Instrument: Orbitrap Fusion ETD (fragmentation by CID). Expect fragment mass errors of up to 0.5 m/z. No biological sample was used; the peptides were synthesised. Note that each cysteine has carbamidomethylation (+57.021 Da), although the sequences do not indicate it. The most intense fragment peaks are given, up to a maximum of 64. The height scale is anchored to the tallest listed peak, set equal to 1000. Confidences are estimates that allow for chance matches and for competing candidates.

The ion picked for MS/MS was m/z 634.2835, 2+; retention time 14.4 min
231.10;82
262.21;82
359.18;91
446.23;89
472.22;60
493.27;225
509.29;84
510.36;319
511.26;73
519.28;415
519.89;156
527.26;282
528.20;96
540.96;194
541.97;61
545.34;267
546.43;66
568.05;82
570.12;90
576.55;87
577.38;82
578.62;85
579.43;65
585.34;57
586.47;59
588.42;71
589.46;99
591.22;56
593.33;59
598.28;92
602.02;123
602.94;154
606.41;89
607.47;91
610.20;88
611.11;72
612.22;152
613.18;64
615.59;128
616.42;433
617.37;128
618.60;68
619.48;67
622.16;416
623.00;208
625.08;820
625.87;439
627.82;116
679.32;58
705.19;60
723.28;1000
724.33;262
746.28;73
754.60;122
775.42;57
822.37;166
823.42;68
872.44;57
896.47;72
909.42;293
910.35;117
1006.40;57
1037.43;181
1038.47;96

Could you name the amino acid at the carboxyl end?
Arginine (R).

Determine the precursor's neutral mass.
Using (m/z − 1.00728) × 2, the mass is 1266.552 Da.

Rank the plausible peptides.
TEQSVTECASR
Certainty: 0.99

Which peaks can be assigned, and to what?
231.10 (b2) | 262.21 (y2) | 359.18 (b3) | 446.23 (b4) | 493.27 (y4) | 510.36 (y9-18^2) | 519.28 (y9^2) | 527.26 (b5-18) | 545.34 (b5) | 546.43 (b5 iso1) | 622.16 (y5) | 623.00 (y5 iso1) | 625.08 (prec-18^2) | 723.28 (y6) | 724.33 (y6 iso1) | 775.42 (b7) | 822.37 (y7) | 823.42 (y7 iso1) | 909.42 (y8) | 910.35 (y8 iso1) | 1006.40 (b9) | 1037.43 (y9) | 1038.47 (y9 iso1)

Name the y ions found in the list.
y2, y4, y5, y6, y7, y8 and y9.